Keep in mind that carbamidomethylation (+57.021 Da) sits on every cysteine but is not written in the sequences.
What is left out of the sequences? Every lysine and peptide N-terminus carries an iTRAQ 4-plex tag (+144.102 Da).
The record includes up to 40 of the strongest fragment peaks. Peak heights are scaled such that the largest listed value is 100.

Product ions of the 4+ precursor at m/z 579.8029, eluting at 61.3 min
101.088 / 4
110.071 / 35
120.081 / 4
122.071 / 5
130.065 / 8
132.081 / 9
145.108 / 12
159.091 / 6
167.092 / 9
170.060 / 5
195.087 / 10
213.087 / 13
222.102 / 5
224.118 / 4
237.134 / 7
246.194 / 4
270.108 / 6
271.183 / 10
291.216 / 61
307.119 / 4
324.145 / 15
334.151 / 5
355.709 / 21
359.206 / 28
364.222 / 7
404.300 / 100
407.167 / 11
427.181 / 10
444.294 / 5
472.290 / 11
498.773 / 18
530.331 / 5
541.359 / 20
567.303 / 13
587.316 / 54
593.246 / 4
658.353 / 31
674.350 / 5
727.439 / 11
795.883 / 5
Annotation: imm H at 110.071 | tag ion at 145.108 | imm W at 159.091 | int(HG-CO) at 167.092 | int(HG) at 195.087 | int(PD) at 213.087 | int(VH) at 237.134 | int(GPD) at 270.108 | y3(2+) at 271.183 | y1 at 291.216 | int(WH) at 324.145 | y4-NH3(2+) at 355.709 | b2 at 359.206 | y4(2+) at 364.222 | y2 at 404.300 | int(HGPD) at 407.167 | int(PDVD) at 427.181 | a3 at 444.294 | b3 at 472.290 | y7(2+) at 498.773 | y3 at 541.359 | y8(2+) at 567.303 | b4 at 587.316 | b5 at 658.353 | y10(2+) at 674.350 | y4 at 727.439
First choice: VDIDAPDVDVHGPDWHLK [99%]
Modifications: only the fixed ones
Chemical formula: C99[13C]6H158N26[15N]2O31
Precursor mass error: +1.5 ppm
Share of listed intensity explained: 88%
Backbone bonds with an ion: 11 of 17
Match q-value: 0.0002
From protein: Neuroblast differentiation-associated protein AHNAK (AHNAK, Q09666)
Protein's organism: Homo sapiens
Measured neutral mass: 2315.182 Da
Order not shown by the fragments: V1-D2, P6-V8, D9-V10, G12-D14

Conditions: The sample derives from Homo sapiens. Experimental condition: material: brain vessel tissue; groups in itraq mix: control and three intracranial aneurysm subgroups (pooled). Digestion enzyme: trypsin. Instrument = LTQ Orbitrap; fragmentation = HCD.